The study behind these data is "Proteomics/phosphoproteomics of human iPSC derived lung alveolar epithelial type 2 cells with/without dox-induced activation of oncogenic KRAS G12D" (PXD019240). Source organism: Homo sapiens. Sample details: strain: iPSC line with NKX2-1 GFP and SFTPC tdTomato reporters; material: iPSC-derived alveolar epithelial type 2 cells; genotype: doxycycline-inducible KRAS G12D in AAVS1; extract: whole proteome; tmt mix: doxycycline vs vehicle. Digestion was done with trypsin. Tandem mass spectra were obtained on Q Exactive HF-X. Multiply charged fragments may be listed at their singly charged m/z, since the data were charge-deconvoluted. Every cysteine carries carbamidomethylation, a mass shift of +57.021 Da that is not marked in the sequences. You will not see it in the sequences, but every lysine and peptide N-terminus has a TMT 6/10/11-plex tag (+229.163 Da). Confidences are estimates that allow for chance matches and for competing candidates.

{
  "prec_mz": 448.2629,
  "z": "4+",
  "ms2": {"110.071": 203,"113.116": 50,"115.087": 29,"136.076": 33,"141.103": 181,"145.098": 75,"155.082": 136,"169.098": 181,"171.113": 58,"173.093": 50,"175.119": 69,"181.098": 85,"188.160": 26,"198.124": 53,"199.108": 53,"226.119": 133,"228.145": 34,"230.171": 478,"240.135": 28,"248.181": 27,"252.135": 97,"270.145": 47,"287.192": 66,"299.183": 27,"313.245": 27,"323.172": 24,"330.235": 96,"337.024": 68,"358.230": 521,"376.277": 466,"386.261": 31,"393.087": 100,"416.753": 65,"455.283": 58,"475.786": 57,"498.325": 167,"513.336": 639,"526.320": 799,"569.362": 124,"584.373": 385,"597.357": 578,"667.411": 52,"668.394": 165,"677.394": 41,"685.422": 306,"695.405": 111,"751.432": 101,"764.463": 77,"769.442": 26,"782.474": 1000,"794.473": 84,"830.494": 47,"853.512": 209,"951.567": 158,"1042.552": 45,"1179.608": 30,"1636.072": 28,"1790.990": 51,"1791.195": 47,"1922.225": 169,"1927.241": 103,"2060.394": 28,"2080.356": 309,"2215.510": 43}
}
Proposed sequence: GAPAAATAPAPTAHK
Estimated confidence: very strong
Alternative assignments: n/a
Modified residues: only the fixed ones
Monoisotopic mass: 1789.0252 Da
Bonds covered: 14 of 14
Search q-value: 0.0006
Protein match: Histone H1.10 (H1-10, Q92522)
Protein's organism: Homo sapiens
Fragment ions: 782.474: y5 | 526.320: b4 | 513.336: y2 | 597.357: b5 | 358.230: b2 | 230.171: tag ion | 376.277: y1 | 584.373: y3 | 685.422: y4 | 853.512: y6 | 110.071: immonium H | 141.103: internal-AP-CO | 169.098: internal-AP | 498.325: a4 | 668.394: b6 | 155.082: internal-AT-H2O | 569.362: a5 | 751.432: b7-H2O | 252.135: internal-TAP-H2O | 330.235: a2 | 181.098: internal-PT-H2O | 764.463: y5-H2O | 145.098: internal-AT-CO | 287.192: b1 | 171.113: internal-PT-CO | 455.283: b3 | 475.786: y7^2+ | 199.108: internal-PT | 667.411: y4-H2O | 173.093: internal-AT | 270.145: internal-TAP | 240.135: internal-APA | 769.442: b7